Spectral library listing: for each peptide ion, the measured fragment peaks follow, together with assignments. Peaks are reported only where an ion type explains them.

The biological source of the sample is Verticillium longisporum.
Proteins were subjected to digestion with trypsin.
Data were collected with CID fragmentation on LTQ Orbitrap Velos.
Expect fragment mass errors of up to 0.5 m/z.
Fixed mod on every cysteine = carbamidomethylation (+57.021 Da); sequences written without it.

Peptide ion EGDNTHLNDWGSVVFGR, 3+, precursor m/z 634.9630
- 478.31 (100.0) (y4);
- 379.26 (59.2) (y3);
- 704.41 (56.1) (b13-H2O 2+ or y7-NH3);
- 721.41 (33.9) (y7);
- 577.47 (33.5) (y5);
- 978.34 (30.6) (b9-H2O);
- 582.78 (29.5) (b10-H2O 2+);
- 655.01 (28.4) (b12-H2O 2+);
- 762.91 (25.3) (b14 2+);
- 616.46 (24.0) (y11-H2O 2+);
- 620.28 (22.3) (b11 2+);
- 591.93 (20.2) (b10 2+);
- 664.19 (19.8) (b12 2+);
- 753.83 (16.5) (b14-H2O 2+);
- 611.53 (15.4) (b11-H2O 2+);
- 578.40 (13.7) (y5 isotope);
- 479.33 (12.9) (y4 isotope);
- 722.52 (11.8) (y7 isotope);
- 568.75 (10.5) (y10 2+);
- 863.37 (7.6) (b8-H2O);
- 1308.59 (5.8) (b12-H2O)
Reliability: 0.99

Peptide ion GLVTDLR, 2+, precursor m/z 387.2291
- 603.36 (100.0) (y5);
- 504.38 (89.9) (y4);
- 378.30 (84.7) (precursor-H2O 2+);
- 302.33 (31.3) (y5 2+);
- 171.13 (24.5) (b2);
- 143.15 (18.4) (a2);
- 270.09 (16.7) (b3);
- 403.30 (13.1) (y3);
- 288.34 (12.0) (y2);
- 486.21 (9.2) (b5);
- 371.46 (6.5) (b4);
- 175.03 (2.2) (y1)
Reliability: 0.98

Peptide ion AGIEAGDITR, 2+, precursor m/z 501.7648
- 561.32 (100.0) (y5);
- 632.39 (68.3) (y6);
- 761.40 (68.2) (y7);
- 442.25 (29.5) (b5);
- 437.78 (20.1) (y8 2+);
- 371.11 (19.3) (b4);
- 492.82 (18.4) (precursor-H2O 2+);
- 276.12 (11.6) (y2);
- 389.40 (10.2) (y3);
- 241.98 (9.9) (b3);
- 353.28 (9.9) (b4-H2O);
- 424.17 (5.8) (b5-H2O);
- 828.34 (5.5) (b9);
- 727.30 (5.4) (b8);
- 743.47 (3.8) (y7-H2O);
- 175.23 (3.5) (y1);
- 481.40 (3.0) (b6-H2O)
Reliability: 0.99

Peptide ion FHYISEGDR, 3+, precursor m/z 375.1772
- 347.22 (100.0) (y3);
- 476.46 (46.4) (y4);
- 561.36 (35.6) (b4);
- 324.74 (30.1) (b5 2+);
- 267.18 (24.5) (b2-H2O);
- 282.16 (22.0) (y5 2+);
- 380.41 (20.2) (b6-H2O 2+);
- 648.30 (12.5) (b5);
- 389.29 (11.9) (b6 2+);
- 369.34 (11.7) (precursor-H2O 3+);
- 563.39 (10.4) (y5);
- 281.21 (9.6) (b4 2+);
- 562.24 (6.2) (b4 isotope);
- 290.25 (6.1) (y2);
- 448.28 (5.3) (b3)
Reliability: 0.99